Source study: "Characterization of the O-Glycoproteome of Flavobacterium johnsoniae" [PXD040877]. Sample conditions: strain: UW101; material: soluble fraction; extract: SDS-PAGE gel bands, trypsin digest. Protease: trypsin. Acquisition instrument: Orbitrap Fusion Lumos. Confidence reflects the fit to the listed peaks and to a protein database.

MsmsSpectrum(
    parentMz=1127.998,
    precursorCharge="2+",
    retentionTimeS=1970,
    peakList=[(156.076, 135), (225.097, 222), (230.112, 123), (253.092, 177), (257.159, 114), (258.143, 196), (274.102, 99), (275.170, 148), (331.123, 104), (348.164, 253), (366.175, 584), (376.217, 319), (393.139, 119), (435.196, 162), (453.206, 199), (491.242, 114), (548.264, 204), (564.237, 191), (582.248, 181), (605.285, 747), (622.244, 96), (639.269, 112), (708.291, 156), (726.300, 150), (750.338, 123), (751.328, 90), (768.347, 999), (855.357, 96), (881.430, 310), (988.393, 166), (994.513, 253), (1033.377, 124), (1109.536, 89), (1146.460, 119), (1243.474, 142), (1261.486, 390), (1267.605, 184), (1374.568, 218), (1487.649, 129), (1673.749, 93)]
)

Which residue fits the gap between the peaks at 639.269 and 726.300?
The gap comes to 87.031. The residue that fits is serine (S), residue mass 87.032.

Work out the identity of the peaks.
275.170,y2
376.217,y3
491.242,y4
548.264,y5
605.285,y6
768.347,y7
881.430,y8
994.513,y9
1109.536,y10
1267.605,y12
1673.749,y16
366.175,b3
453.206,b4
582.248,b5
639.269,b6
726.300,b7
988.393,b9
1146.460,b11
1261.486,b12
1374.568,b13
1487.649,b14
257.159,y2-H2O
258.143,y2-NH3
750.338,y7-H2O
348.164,b3-H2O
435.196,b4-H2O
564.237,b5-H2O
708.291,b7-H2O
855.357,b8-H2O
1243.474,b12-H2O
622.244,b12-H2O(2+)
225.097,internal HS
230.112,internal TQ
253.092,internal DH
274.102,internal SEG
331.123,internal GGDT
393.139,internal YGGD

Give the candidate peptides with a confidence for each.
LDHSEGSFDSADLIYGGDTQK (very high)

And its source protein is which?
RagB/SusD domain protein (Fjoh_0404, A5FMX2), residues 189 to 209.